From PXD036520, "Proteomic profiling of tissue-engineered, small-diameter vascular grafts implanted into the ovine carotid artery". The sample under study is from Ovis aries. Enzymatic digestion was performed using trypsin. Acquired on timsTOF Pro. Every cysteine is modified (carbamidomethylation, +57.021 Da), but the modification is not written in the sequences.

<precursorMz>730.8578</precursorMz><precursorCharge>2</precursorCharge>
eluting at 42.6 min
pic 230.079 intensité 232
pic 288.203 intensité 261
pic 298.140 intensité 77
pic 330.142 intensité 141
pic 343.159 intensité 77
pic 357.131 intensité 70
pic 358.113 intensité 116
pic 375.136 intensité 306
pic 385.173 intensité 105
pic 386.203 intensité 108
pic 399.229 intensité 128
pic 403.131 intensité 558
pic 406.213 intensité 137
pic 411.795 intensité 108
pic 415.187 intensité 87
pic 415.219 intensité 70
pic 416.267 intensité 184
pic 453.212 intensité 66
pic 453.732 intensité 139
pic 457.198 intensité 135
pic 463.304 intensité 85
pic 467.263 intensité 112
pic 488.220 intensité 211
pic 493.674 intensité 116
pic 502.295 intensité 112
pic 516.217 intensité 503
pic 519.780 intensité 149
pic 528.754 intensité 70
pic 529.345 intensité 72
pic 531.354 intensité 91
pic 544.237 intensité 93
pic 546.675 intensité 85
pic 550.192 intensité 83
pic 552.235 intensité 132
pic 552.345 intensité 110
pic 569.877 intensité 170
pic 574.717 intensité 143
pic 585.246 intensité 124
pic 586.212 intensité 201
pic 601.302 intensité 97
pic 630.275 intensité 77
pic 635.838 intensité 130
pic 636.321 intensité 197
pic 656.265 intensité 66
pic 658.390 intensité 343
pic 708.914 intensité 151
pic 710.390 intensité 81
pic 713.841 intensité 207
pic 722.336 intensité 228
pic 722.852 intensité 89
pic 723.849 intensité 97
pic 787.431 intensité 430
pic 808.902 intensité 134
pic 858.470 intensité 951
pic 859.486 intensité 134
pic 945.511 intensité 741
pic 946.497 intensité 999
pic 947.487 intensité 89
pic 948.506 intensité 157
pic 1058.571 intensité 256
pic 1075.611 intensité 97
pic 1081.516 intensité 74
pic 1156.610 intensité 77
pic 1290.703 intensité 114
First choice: (+42.01)-MDNLSAEEIQLR (99%)
Modified residues: acetylation on the N-terminus | Molecular formula: C60H101N17O23S | Monoisotopic mass: 1459.6977 Da | Intensity explained: 49% | Bonds covered: 8 of 11 | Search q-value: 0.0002 | Order not fixed by the main ion series: M1-N3, L11-R12
Peak identities:
- 288.203: y2
- 416.267: y3
- 529.345: y4
- 658.390: y5
- 787.431: y6
- 858.470: y7
- 945.511: y8
- 1058.571: y9
- 403.131: b3
- 516.217: b4
- 399.229: y3-NH3
- 586.212: b5-NH3
- 656.265: b6-H2O
- 375.136: a3
- 488.220: a4
- 722.336: prec-NH3++
- 230.079: internal DN
- 386.203: internal NLSA